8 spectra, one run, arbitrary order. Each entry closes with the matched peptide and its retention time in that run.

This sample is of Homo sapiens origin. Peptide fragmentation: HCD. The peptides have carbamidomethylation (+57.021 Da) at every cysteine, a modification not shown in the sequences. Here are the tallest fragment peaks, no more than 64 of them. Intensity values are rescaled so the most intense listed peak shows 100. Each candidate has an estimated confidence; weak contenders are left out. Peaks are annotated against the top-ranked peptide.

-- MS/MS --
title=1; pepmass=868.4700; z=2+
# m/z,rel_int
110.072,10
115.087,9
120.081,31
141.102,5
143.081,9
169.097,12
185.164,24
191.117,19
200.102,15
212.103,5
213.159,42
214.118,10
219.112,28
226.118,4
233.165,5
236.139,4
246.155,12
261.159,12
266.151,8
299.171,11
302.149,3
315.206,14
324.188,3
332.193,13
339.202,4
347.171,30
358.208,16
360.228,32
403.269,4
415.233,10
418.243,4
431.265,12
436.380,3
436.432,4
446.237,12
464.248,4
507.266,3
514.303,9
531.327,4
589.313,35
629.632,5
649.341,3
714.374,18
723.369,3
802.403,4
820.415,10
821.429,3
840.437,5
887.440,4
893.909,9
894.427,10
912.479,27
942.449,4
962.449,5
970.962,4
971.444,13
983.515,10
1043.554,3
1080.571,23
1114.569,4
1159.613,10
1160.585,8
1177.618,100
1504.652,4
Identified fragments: y2 261.159, y3 358.208, y7 714.374, y9 912.479, y10 983.515, y11 1080.571, y12 1177.618, y12++ 589.313, b2 213.159, b3 360.228, b4 431.265, y12-H2O 1159.613, y12-NH3 1160.585, a2 185.164, a4 403.269, internal-PA-CO 141.102, internal-PA 169.097, internal-FA-CO 191.117, internal-AQ 200.102, internal-PN 212.103, internal-FA 219.112, internal-QP 226.118, internal-PPA 266.151, internal-FAQ 347.171, internal-PPAPT 464.248, Imm-F 120.081
Best candidate: VLFAQPPAPTPTSAPNK, 99%
RT: 34.6 min

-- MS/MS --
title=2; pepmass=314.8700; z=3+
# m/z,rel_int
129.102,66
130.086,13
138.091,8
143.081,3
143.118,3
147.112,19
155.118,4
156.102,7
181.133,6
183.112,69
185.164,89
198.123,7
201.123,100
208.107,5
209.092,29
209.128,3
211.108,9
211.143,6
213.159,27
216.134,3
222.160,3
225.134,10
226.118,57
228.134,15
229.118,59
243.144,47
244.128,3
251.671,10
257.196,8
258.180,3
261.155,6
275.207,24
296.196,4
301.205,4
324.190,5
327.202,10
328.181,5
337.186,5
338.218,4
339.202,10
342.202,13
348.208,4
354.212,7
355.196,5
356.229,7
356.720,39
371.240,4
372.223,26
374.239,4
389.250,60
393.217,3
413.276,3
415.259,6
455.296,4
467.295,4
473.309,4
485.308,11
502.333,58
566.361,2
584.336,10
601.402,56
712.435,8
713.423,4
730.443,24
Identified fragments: y1 147.112, y2 275.207, y3 389.250, y4 502.333, y4++ 251.671, y5 601.402, y5++ 301.205, y6 730.443, y7++ 415.259, b2 213.159, b3 342.202, y1-H2O 129.102, y1-NH3 130.086, y2-H2O 257.196, y2-NH3 258.180, y3-H2O 371.240, y3-NH3 372.223, y4-NH3 485.308, y6-H2O 712.435, y6-NH3 713.423, y6-H2O++ 356.720, b3-H2O 324.190, a2 185.164, internal-VE-CO 201.123, internal-VE-H2O 211.108, internal-IN 228.134, internal-VE 229.118, internal-NK 243.144, internal-VIN 327.202, internal-INK 356.229, internal-VINK 455.296
Best candidate: LVEVINKK, 99%
RT: 28.9 min

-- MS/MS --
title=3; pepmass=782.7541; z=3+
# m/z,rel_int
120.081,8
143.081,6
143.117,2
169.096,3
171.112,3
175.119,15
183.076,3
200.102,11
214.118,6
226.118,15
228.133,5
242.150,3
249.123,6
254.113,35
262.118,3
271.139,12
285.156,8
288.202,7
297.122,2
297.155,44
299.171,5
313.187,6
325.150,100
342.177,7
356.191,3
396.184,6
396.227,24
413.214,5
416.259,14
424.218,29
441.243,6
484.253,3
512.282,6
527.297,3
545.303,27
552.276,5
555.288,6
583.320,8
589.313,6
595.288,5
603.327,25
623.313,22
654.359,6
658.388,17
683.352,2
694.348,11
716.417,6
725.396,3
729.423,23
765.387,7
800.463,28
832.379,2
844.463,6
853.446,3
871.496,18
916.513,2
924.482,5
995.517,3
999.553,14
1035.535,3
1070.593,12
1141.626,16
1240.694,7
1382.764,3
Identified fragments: y1 175.119, y2 288.202, y3 416.259, y4 545.303, y5 658.388, y6 729.423, y7 800.463, y8 871.496, y9 999.553, y10 1070.593, y11 1141.626, y12 1240.694, y14 1382.764, b2 183.076, b3 254.113, b4 325.150, b5 424.218, b6 552.276, b7 623.313, b8 694.348, b9 765.387, y4-H2O 527.297, a3 226.118, a4 297.155, internal-AA 143.081, internal-AV-CO 143.117, internal-AV 171.112, internal-QA 200.102, internal-AAA 214.118, internal-VQ 228.133, internal-QL 242.150, internal-QAA 271.139, internal-AAAA 285.156, internal-AVQ 299.171, internal-AAAV 313.187, internal-QAAA 342.177
Best candidate: [Gln->pyro-Glu]-QAAAVQAAAAQAAVAAQAAALEQLR, 99%
RT: 55.2 min

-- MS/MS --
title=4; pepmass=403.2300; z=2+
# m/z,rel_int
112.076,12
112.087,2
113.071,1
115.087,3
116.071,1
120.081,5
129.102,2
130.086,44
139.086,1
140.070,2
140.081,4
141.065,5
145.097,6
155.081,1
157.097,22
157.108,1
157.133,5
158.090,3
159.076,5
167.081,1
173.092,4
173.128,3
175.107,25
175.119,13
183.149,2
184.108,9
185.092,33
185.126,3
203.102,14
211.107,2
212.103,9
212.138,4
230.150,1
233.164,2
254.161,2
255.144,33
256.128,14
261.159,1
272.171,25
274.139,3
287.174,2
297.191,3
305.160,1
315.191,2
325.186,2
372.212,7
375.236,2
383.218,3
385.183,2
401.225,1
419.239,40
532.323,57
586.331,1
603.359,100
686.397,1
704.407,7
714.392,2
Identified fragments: y1 175.119, y2 272.171, y3 419.239, y4 532.323, y5 603.359, y6 704.407, b2 203.102, b3 274.139, y1-H2O 157.108, y1-NH3 158.090, y2-H2O 254.161, y2-NH3 255.144, y3-H2O 401.225, y5-NH3 586.331, y6-H2O 686.397, b2-H2O 185.092, b3-H2O 256.128, a2 175.107, internal-TA-CO 145.097, internal-TA-H2O 155.081, internal-AL-CO 157.133, internal-TA 173.092, internal-AL 185.126, internal-LF-CO 233.164, internal-LF 261.159, Imm-R-NH3 112.087, Imm-F 120.081
Best candidate: TTALFPR, 99%
RT: 30.9 min

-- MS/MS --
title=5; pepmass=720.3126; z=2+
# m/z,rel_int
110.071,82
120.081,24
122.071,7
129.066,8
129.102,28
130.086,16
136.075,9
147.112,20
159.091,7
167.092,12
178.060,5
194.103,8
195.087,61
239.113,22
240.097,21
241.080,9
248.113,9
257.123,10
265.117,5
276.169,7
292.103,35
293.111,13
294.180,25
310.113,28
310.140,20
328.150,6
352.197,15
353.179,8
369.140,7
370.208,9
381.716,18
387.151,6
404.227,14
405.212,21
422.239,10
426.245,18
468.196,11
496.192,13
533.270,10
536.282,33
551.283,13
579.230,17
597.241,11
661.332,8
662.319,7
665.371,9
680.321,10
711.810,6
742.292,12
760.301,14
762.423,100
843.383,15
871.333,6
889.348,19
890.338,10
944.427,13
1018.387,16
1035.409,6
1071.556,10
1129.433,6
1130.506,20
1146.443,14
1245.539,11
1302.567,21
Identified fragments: y1 147.112, y2 294.180, y3 422.239, y4 551.283, y5 680.321, y6 843.383, y7 944.427, y8 1130.506, y9 1245.539, y10 1302.567, b2 195.087, b3 310.113, b4 496.192, b5 597.241, b6 760.301, b7 889.348, b8 1018.387, b9 1146.443, y1-H2O 129.102, y1-NH3 130.086, y2-H2O 276.169, y3-H2O 404.227, y3-NH3 405.212, y4-H2O 533.270, y5-H2O 662.319, b3-H2O 292.103, b5-H2O 579.230, b6-H2O 742.292, b7-H2O 871.333, b9-NH3 1129.433, a2 167.092, a4 468.196, internal-TY 265.117, internal-YE 293.111, internal-EEQ-H2O 369.140, internal-EEQ 387.151, Imm-H 110.071, Imm-F 120.081, Imm-Y 136.075, Imm-W 159.091
Best candidate: HGDWTYEEQFK, 99%
RT: 31.0 min

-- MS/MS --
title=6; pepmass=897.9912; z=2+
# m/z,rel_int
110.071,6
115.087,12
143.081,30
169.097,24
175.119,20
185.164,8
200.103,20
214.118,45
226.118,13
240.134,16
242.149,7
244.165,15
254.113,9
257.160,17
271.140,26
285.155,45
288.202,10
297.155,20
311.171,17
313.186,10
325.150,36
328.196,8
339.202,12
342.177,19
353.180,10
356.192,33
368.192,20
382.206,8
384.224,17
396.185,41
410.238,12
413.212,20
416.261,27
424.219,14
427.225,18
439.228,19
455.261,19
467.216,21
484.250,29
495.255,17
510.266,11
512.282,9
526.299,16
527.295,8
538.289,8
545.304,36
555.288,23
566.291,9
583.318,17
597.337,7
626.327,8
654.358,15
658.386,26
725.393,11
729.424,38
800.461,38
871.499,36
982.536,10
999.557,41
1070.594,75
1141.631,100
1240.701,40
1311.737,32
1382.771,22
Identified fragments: y1 175.119, y2 288.202, y3 416.261, y4 545.304, y5 658.386, y6 729.424, y7 800.461, y8 871.499, y9 999.557, y10 1070.594, y11 1141.631, y12 1240.701, y13 1311.737, y14 1382.771, b2 143.081, b3 214.118, b4 285.155, b5 413.212, b6 484.250, b7 555.288, b8 654.358, b9 725.393, y4-H2O 527.295, y9-NH3 982.536, b5-NH3 396.185, a2 115.087, a4 257.160, internal-AQ 200.103, internal-QL 242.149, internal-AAQ 271.140, internal-AAVA 313.186, internal-AAAQ 342.177
Best candidate: AAAAQAAVAAQAAALEQLR, 99%
RT: 42.8 min

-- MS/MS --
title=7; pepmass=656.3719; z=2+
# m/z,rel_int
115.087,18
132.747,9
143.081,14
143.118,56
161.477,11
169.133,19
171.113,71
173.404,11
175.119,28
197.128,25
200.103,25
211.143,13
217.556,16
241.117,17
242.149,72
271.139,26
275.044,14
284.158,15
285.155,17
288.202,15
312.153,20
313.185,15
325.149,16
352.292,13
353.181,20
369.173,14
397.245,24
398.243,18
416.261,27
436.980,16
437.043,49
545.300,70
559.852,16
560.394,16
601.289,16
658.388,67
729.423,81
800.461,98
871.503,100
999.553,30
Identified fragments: y1 175.119, y2 288.202, y3 416.261, y4 545.300, y5 658.388, y6 729.423, y7 800.461, y8 871.503, y9 999.553, b2 171.113, b3 242.149, b4 313.185, a2 143.118, internal-AA-CO 115.087, internal-AA 143.081, internal-AQ 200.103, internal-AAQ 271.139
Best candidate: AVAAQAAALEQLR, 99%
RT: 69.3 min

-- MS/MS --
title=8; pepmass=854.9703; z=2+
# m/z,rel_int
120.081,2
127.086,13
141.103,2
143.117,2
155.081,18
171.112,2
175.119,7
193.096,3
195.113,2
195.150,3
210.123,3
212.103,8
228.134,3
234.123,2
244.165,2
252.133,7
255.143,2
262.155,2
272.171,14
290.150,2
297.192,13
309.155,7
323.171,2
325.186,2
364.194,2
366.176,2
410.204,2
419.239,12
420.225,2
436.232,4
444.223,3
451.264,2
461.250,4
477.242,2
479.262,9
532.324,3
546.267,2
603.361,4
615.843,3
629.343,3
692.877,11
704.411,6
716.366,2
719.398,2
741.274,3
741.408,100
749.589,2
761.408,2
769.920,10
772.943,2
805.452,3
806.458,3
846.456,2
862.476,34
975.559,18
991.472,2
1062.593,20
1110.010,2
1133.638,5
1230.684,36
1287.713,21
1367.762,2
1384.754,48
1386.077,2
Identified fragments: y1 175.119, y2 272.171, y3 419.239, y4 532.324, y5 603.361, y6 704.411, y7 805.452, y8 862.476, y9 975.559, y10 1062.593, y11 1133.638, y12 1230.684, y12++ 615.843, y13 1287.713, y14 1384.754, y14++ 692.877, y15++ 741.408, y16++ 769.920, b2 171.112, b3 228.134, b4 325.186, b6 479.262, y2-NH3 255.143, y16-NH3++ 761.408, b3-H2O 210.123, b6-H2O 461.250, b8-H2O 629.343, b9-H2O 716.366, a2 143.117, a4 297.192, a6 451.264, precursor-NH3++ 846.456, internal-GP-CO 127.086, internal-GP 155.081, internal-PP 195.113, internal-GPP 252.133, internal-GPPG 309.155, internal-PGPA 323.171, internal-PGPAS 410.204, internal-PPGPA 420.225, Imm-F 120.081, y7 isotope 806.458
Best candidate: GLGPPGPASLGTTALFPR, 99%
RT: 44.5 min